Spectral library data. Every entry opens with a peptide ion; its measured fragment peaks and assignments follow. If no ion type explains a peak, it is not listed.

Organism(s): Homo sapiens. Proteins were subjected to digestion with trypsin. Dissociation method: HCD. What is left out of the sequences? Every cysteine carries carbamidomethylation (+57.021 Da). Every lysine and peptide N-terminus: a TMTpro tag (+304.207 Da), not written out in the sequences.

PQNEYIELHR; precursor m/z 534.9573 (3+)
BEGIN PEAKS
mass_to_charge: 110.071, rel: 30, ion: immonium H
mass_to_charge: 136.075, rel: 100, ion: immonium Y
mass_to_charge: 158.092, rel: 7, ion: y1-NH3
mass_to_charge: 175.119, rel: 56, ion: y1
mass_to_charge: 226.082, rel: 11, ion: int(NE-H2O)
mass_to_charge: 244.093, rel: 9, ion: int(NE)
mass_to_charge: 251.150, rel: 6, ion: int(LH)
mass_to_charge: 295.151, rel: 16, ion: y2-NH3
mass_to_charge: 305.215, rel: 64, ion: tag ion
mass_to_charge: 312.178, rel: 17, ion: y2
mass_to_charge: 380.193, rel: 5, ion: int(ELH)
mass_to_charge: 408.234, rel: 6, ion: y3-NH3
mass_to_charge: 425.261, rel: 35, ion: y3
mass_to_charge: 502.332, rel: 13, ion: a2
mass_to_charge: 530.326, rel: 69, ion: b2
mass_to_charge: 537.277, rel: 6, ion: y8²⁺
mass_to_charge: 554.303, rel: 74, ion: y4
mass_to_charge: 616.375, rel: 7, ion: a3
mass_to_charge: 627.343, rel: 7, ion: b3-NH3
mass_to_charge: 644.369, rel: 46, ion: b3
mass_to_charge: 667.387, rel: 76, ion: y5
mass_to_charge: 745.417, rel: 11, ion: a4
mass_to_charge: 756.385, rel: 11, ion: b4-NH3
mass_to_charge: 773.411, rel: 52, ion: b4
mass_to_charge: 830.450, rel: 47, ion: y6
mass_to_charge: 919.448, rel: 8, ion: b5-NH3
mass_to_charge: 936.474, rel: 12, ion: b5
mass_to_charge: 941.481, rel: 6, ion: y7-H2O
mass_to_charge: 959.492, rel: 12, ion: y7
mass_to_charge: 1073.536, rel: 9, ion: y8
END PEAKS
Match confidence: high

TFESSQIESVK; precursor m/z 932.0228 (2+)
BEGIN PEAKS
mass_to_charge: 305.215, rel: 40, ion: tag ion
mass_to_charge: 406.263, rel: 59, ion: b1
mass_to_charge: 451.321, rel: 100, ion: y1
mass_to_charge: 550.389, rel: 30, ion: y2
mass_to_charge: 553.330, rel: 32, ion: b2
mass_to_charge: 637.421, rel: 55, ion: y3
mass_to_charge: 654.378, rel: 12, ion: a3
mass_to_charge: 682.372, rel: 46, ion: b3
mass_to_charge: 766.463, rel: 48, ion: y4
mass_to_charge: 769.404, rel: 40, ion: b4
mass_to_charge: 856.435, rel: 25, ion: b5
mass_to_charge: 879.546, rel: 27, ion: y5
mass_to_charge: 923.017, rel: 12, ion: prec-H2O²⁺
mass_to_charge: 956.499, rel: 15, ion: a6
mass_to_charge: 966.486, rel: 20, ion: b6-H2O
mass_to_charge: 984.496, rel: 76, ion: b6
mass_to_charge: 1007.603, rel: 13, ion: y6
mass_to_charge: 1094.641, rel: 16, ion: y7
mass_to_charge: 1097.581, rel: 41, ion: b7
mass_to_charge: 1181.677, rel: 22, ion: y8
mass_to_charge: 1226.624, rel: 38, ion: b8
mass_to_charge: 1295.638, rel: 18, ion: b9-H2O
mass_to_charge: 1313.658, rel: 25, ion: b9
mass_to_charge: 1394.720, rel: 20, ion: b10-H2O
END PEAKS
Match confidence: high